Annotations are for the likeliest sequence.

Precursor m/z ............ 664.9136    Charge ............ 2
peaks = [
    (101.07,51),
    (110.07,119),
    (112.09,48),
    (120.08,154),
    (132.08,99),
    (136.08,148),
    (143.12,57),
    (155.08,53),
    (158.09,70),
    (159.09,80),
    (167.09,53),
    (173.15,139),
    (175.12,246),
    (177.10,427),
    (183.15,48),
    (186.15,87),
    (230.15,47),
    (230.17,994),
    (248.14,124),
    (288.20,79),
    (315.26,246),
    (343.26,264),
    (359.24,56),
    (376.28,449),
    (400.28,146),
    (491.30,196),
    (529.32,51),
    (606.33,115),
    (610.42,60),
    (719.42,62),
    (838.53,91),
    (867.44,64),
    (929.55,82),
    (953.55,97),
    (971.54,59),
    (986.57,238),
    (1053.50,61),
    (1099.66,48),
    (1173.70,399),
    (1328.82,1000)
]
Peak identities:
  376.28 y1 +K[TMT6plex]
  491.30 y2 +D
  606.33 y3 +D
  719.42 y4 +I
  929.55 y6 +PL
  986.57 y7 +G
  343.26 b1 +[TMT6plex]-I
  400.28 b2 +G
  610.42 b4 +PL
  838.53 b6 +ID
  953.55 b7 +D
  315.26 a1
  1328.82 prec
  230.17 cleaved tag
Suggested sequence: [TMT6plex]-IGPLIDDK[TMT6plex]
Match probability: 99%
Error: +0.7 ppm; Bonds covered: 6 of 7; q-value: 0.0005; Protein match: NADP-dependent succinate-semialdehyde dehydrogenase I (gabD3, Q0K100); Taxon: Cupriavidus necator

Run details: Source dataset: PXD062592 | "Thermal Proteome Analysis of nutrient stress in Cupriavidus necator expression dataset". The analysed material came from Cupriavidus necator H16. Protease for the digest: trypsin. Acquired on Q Exactive. Multiply charged fragments may be listed at their singly charged m/z, since the data were charge-deconvoluted.